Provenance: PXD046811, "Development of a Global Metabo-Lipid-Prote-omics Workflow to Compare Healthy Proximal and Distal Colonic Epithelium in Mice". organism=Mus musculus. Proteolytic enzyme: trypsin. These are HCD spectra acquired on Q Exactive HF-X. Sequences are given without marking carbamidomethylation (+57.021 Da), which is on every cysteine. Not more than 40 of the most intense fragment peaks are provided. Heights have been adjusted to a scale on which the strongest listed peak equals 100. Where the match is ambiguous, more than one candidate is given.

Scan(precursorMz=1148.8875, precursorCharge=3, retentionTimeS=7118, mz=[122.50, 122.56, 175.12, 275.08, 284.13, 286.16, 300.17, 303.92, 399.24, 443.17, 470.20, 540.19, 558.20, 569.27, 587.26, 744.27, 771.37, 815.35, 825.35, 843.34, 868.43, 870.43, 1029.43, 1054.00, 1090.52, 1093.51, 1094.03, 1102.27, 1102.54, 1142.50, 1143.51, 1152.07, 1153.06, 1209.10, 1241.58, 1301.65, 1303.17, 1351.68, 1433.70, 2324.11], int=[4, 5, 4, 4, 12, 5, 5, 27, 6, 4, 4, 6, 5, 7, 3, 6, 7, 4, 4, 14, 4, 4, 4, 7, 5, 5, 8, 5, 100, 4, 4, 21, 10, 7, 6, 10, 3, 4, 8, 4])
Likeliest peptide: GGCPADWVWIVPPMSGSITPVFHQEMLNYR
Confidence: fairly confident, 90%
Calculated mass: 3443.6253 Da
Matched intensity: 74%
Backbone bonds with an ion: 12 of 29
Measured neutral mass: 3443.641 Da
Residues whose order the peaks leave open: G1-C3, P4-A5, P13-T19, P20-F22, H23-Y29
Peak assignments: y1+ +R (175.12), y8+ (1090.52), y11+ +PVF (1433.70), y18++ (1054.00), y19++ +P (1102.54), y20++ +V (1152.07), y22++ +WI (1301.65), b3+ +GGC (275.08), b5+ +PA (443.17), b6+ +D (558.20), b7+ +W (744.27), b8+ +V (843.34), b9+ +W (1029.43), b10+ +I (1142.50), b11+ +V (1241.58), y19-H2O++ (1093.51), y19-NH3++ (1094.03), b6-H2O+ (540.19), a8+ (815.35), internal PAD (284.13), internal WV (286.16), internal WI (300.17), internal VWI (399.24), internal PADW (470.20), internal PADWV (569.27), internal DWVW (587.26)